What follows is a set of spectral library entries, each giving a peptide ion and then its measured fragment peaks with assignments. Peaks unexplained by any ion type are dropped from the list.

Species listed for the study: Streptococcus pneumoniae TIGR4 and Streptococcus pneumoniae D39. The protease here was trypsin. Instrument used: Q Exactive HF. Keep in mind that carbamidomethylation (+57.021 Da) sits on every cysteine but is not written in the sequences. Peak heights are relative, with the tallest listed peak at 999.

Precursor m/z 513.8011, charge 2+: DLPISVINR
```text
mz=72.081 y=38 ann=imm V
mz=86.095 y=189 ann=imm L/I
mz=175.118 y=116 ann=y1+
mz=183.147 y=931 ann=int(LP-CO)
mz=187.107 y=25 ann=int(SV)
mz=201.122 y=688 ann=a2+
mz=211.143 y=219 ann=int(LP)
mz=229.117 y=76 ann=b2+
mz=272.134 y=82 ann=y2-NH3+
mz=289.159 y=30 ann=y2+
mz=298.176 y=73 ann=a3+
mz=326.171 y=38 ann=b3+
mz=385.217 y=53 ann=y3-NH3+
mz=399.746 y=92 ann=y7++
mz=402.245 y=134 ann=y3+
mz=501.316 y=129 ann=y4+
mz=570.334 y=35 ann=y5-H2O+
mz=571.322 y=34 ann=y5-NH3+
mz=588.347 y=999 ann=y5+
mz=701.433 y=184 ann=y6+
mz=798.488 y=201 ann=y7+
```
Certainty: 0.99